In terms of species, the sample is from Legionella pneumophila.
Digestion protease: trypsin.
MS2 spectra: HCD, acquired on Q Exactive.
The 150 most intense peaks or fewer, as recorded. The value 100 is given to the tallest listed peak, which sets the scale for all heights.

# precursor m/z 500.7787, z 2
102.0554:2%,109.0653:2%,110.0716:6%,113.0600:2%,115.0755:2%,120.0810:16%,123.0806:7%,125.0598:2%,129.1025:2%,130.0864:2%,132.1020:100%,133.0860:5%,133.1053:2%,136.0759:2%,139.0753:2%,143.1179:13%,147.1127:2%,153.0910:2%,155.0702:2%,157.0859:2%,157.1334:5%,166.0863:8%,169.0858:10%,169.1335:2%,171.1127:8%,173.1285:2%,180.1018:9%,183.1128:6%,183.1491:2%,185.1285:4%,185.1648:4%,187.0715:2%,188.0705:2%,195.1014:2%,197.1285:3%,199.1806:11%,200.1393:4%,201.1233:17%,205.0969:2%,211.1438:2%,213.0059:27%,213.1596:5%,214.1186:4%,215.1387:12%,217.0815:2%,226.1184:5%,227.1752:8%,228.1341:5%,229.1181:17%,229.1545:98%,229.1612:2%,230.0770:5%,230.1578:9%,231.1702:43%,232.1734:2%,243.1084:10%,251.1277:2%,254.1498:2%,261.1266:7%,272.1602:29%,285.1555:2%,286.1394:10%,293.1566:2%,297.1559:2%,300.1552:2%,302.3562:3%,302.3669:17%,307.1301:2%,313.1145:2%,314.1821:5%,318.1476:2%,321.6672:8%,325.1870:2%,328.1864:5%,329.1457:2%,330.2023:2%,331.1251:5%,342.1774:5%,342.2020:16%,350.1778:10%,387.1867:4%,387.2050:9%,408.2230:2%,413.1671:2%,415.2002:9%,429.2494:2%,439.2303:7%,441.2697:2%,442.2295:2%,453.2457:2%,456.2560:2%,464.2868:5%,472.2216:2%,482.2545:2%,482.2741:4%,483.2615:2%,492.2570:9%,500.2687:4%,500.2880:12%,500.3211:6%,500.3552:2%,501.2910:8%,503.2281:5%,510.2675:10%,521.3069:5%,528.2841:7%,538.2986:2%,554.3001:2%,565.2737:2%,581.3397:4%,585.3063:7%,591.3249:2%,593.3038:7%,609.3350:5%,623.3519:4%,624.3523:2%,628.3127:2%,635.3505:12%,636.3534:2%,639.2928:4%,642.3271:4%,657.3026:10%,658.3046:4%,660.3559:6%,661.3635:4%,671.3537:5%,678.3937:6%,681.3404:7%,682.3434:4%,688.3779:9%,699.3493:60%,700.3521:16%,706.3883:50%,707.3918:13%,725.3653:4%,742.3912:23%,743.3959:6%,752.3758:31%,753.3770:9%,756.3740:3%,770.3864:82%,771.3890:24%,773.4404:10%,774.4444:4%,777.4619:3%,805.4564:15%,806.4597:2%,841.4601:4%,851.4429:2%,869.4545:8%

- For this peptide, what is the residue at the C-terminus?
  Leucine or isoleucine, symbol L/I.

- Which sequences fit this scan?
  {"LM[Oxidation]GPLGGGAVL": "very strong"}

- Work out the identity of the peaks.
  y1 (132.1020) | y1 13C (133.1053) | b2-64 (197.1285) | y2-18 (213.1596) | internal LGG (228.1341) | y2 (231.1702) | y2 13C (232.1734) | internal GGGA (243.1084) | b3-64 (254.1498) | b2 (261.1266) | internal LGGG (285.1555) | b3 (318.1476) | internal GPLG (325.1870) | a4 (387.2050) | b4 (415.2002) | internal PLGGGA (453.2457) | b5-64 (464.2868) | a5 (500.2880) | a5 13C (501.2910) | b6-64 (521.3069) | b5 (528.2841) | b6 (585.3063) | b8-64 (635.3505) | b8-64 13C (636.3534) | b7 (642.3271) | a8 (671.3537) | b8-18 (681.3404) | b8-18 13C (682.3434) | b8 (699.3493) | b8 13C (700.3521) | b9-64 (706.3883) | b9-64 13C (707.3918) | a9 (742.3912) | a9 13C (743.3959) | b9-18 (752.3758) | b9-18 13C (753.3770) | b9 (770.3864) | b9 13C (771.3890) | b10-64 (805.4564) | b10-64 13C (806.4597) | a10 (841.4601) | b10-18 (851.4429) | b10 (869.4545)

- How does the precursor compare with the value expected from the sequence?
  The calculated m/z equals 500.7784; accordingly, the error equals +0.5 ppm.

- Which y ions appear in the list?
  y1 and y2.

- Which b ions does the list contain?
  b2, b3, b4, b5, b6, b7, b8, b9 and b10.